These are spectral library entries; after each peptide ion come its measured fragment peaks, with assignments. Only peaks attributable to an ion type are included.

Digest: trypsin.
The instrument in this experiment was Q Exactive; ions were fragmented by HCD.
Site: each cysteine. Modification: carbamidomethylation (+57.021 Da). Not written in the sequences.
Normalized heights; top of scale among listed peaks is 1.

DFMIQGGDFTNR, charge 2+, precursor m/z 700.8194
101.071 | 0.06 = imm(Q)
104.053 | 0.30 = imm(M)
120.081 | 0.29 = imm(F)
158.092 | 0.05 = y(1)-NH3
175.119 | 0.30 = y(1)
217.137 | 0.16 = int. MI-CO
235.108 | 0.82 = a(2)
242.150 | 0.07 = int. IQ
245.132 | 0.04 = int. MI
263.103 | 1.00 = b(2)
272.135 | 0.07 = y(2)-NH3
289.162 | 0.05 = y(2)
356.194 | 0.07 = int. IQGG
390.210 | 0.06 = y(3)
394.144 | 0.26 = b(3)
438.702 | 0.09 = y(8)-H2O++
537.279 | 0.38 = y(4)
709.326 | 0.08 = y(6)
766.348 | 0.59 = y(7)
876.398 | 0.11 = y(8)-H2O
877.383 | 0.27 = y(8)-NH3
894.407 | 0.39 = y(8)
1007.491 | 0.23 = y(9)
1138.536 | 0.05 = y(10)
Estimated confidence: firm

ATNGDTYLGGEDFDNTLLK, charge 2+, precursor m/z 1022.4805
145.097 | 0.07 = a(2)
147.113 | 0.16 = y(1)
155.082 | 0.06 = b(2)-H2O
172.072 | 0.21 = int. NG
173.092 | 0.10 = b(2)
198.088 | 0.08 = int. TN-H2O
215.139 | 0.07 = int. TL
216.098 | 0.12 = int. TN
217.082 | 0.07 = int. DT
237.124 | 0.13 = int. TY-CO
260.197 | 0.19 = y(2)
265.119 | 0.12 = int. TY
269.126 | 0.07 = b(3)-H2O
274.104 | 0.08 = int. GDT
287.099 | 0.19 = int. NGD
329.182 | 0.07 = int. NTL
344.157 | 0.08 = b(4)
373.282 | 0.12 = y(3)
388.147 | 0.20 = int. TNGD
441.173 | 0.08 = b(5)-H2O
442.156 | 0.08 = b(5)-NH3
459.183 | 0.09 = b(5)
474.329 | 0.16 = y(4)
542.224 | 0.10 = b(6)-H2O
543.206 | 0.06 = b(6)-NH3
560.232 | 0.06 = b(6)
588.373 | 0.30 = y(5)
703.400 | 0.13 = y(6)
705.284 | 0.09 = b(7)-H2O
850.467 | 0.26 = y(7)
965.497 | 0.17 = y(8)
1151.559 | 0.24 = y(10)
1190.571 | 0.11 = y(11)-H2O
1191.558 | 0.06 = y(11)-NH3
1208.582 | 1.00 = y(11)
1321.666 | 0.51 = y(12)
1484.734 | 0.23 = y(13)
1585.782 | 0.09 = y(14)
Estimated confidence: firm